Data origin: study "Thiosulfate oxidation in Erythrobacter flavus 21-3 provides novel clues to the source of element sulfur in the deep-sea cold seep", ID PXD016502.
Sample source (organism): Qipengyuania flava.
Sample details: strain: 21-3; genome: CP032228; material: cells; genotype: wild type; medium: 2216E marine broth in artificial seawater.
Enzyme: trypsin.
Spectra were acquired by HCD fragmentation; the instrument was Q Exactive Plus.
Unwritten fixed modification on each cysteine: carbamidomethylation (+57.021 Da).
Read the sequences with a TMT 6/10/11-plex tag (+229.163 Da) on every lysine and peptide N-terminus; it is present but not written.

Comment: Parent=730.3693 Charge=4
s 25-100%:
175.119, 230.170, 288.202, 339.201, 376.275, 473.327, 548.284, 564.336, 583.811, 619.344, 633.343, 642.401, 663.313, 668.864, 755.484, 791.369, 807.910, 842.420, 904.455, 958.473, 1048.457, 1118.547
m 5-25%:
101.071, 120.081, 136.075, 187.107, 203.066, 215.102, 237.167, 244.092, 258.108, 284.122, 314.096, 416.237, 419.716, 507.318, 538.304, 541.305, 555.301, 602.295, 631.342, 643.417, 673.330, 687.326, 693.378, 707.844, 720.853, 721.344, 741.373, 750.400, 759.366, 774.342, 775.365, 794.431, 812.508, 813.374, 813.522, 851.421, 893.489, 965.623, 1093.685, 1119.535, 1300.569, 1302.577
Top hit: AVAILDHCGVAYDSVDVLQDMEIR (0.99)
Modified residues: only the fixed ones
Elemental formula: C123[13C]4H205N32[15N]O41S2
Calculated monoisotopic mass: 2917.4517 Da
Cleavages seen: 16 of 23
Explained peaks:
m/z 101.071: imm. Q
m/z 136.075: imm. Y
m/z 175.119: y_1
m/z 230.170: whole tag
m/z 288.202: y_2
m/z 548.284: y_4
m/z 555.301: b_8^2
m/z 583.811: b_9^2
m/z 633.343: b_10^2
m/z 663.313: y_5
m/z 668.864: b_11^2
m/z 750.400: b_12^2
m/z 774.342: y_6-NH3
m/z 791.369: y_6
m/z 807.910: b_13^2
m/z 812.508: b_6
m/z 842.420: b_14-H2O^2
m/z 851.421: b_14^2
m/z 904.455: y_7
m/z 958.473: b_16^2
m/z 1118.547: y_9